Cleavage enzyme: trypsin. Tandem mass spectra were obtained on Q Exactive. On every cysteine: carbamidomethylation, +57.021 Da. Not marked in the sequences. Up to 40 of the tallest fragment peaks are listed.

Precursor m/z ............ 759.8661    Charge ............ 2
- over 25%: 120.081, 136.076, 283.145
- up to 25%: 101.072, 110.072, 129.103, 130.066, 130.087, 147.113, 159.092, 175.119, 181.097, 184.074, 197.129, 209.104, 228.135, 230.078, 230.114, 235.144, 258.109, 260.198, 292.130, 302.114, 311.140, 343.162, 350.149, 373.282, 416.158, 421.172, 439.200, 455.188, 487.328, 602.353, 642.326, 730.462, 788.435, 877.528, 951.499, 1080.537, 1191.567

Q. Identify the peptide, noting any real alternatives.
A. {"FYQEYWDNLLK": 0.99}

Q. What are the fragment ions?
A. 101.072 imm. Q, 120.081 imm. F, 129.103 y1-H2O, 130.087 y1-NH3, 136.076 imm. Y, 147.113 y1, 159.092 imm. W, 228.135 internal NL, 230.078 internal DN, 230.114 internal QE-CO, 258.109 internal QE, 260.198 y2, 283.145 a2, 292.130 internal YQ, 302.114 internal WD, 311.140 b2, 343.162 internal DNL, 350.149 internal YW, 373.282 y3, 416.158 internal WDN, 421.172 internal YQE, 439.200 b3, 487.328 y4, 602.353 y5, 788.435 y6, 951.499 y7, 1080.537 y8, 1191.567 y9-NH3